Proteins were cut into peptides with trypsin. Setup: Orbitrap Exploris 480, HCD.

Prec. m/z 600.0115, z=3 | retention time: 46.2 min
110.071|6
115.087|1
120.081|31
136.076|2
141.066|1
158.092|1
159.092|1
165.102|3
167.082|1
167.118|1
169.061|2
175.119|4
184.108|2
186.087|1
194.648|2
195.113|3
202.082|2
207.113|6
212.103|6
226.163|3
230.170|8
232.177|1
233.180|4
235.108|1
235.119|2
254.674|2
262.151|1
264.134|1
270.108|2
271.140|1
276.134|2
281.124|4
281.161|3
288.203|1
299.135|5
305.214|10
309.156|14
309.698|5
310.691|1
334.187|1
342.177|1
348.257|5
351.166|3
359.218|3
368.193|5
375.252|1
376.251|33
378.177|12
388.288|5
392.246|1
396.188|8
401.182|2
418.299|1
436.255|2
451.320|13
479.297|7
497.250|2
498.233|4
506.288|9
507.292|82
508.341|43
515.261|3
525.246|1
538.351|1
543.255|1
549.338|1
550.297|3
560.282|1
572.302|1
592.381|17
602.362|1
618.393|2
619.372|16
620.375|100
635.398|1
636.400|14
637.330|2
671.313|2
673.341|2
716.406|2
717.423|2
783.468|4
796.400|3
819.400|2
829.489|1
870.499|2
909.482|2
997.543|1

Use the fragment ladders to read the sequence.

The precursor at m/z 600.0115, charge 3+, has a neutral mass of 1797.013 Da.

y ladder as read from the C-terminus, with water plus a proton (19.018) as the base:
y1 451.320: +432.302 = K(+304.21)
y2 508.341: +57.021 = G
y3 636.400: +128.059 = Q
y4 783.468: +147.068 = F
y5 870.499: +87.031 = S
From the last y ion to the whole peptide (MH+): 927.52 = a gap of unknown composition

b ladder (N-terminus first), start = proton (1.007):
b1 376.251: +375.244 = A with the terminal +304.21
b2 507.292: +131.041 = M
b3 620.375: +113.083 = L/I
b4 717.423: +97.048 = P

Between the cleavages of b 717.423 and y 870.499, by the precursor mass: 211.11 = a gap, perhaps N + P

Sequence with mass gaps: [TMTpro]-AMLP<211.11>SFQGK[TMTpro]. L = Leu or Ile.

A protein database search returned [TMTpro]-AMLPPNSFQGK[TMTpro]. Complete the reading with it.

The gap of 211.11 is PN, calculated 211.096.
Its calculated mass is 1797.010 Da, and the precursor gives 1797.013.

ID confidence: confident
Peak labels:
m/z 120.081: F immonium
m/z 158.092: internal QG-28
m/z 167.118: internal PP-28
m/z 184.108: internal PN-28
m/z 186.087: internal QG
m/z 195.113: internal PP
m/z 202.082: internal NS
m/z 207.113: internal SF-28
m/z 212.103: internal PN
m/z 226.163: y1^2
m/z 235.108: internal SF
m/z 254.674: y2^2
m/z 276.134: internal FQ
m/z 281.124: internal PNS-18
m/z 299.135: internal PNS
m/z 305.214: tag ion
m/z 309.156: internal PPN
m/z 348.257: a1
m/z 376.251: b1
m/z 396.188: internal PPNS
m/z 451.320: y1
m/z 479.297: a2
m/z 507.292: b2
m/z 508.341: y2
m/z 543.255: internal PPNSF
m/z 592.381: a3
m/z 602.362: b3-18
m/z 618.393: y3-18
m/z 619.372: y3-17
m/z 620.375: b3
m/z 636.400: y3
m/z 671.313: internal PPNSFQ
m/z 717.423: b4
m/z 783.468: y4
m/z 870.499: y5
m/z 997.543: b7-18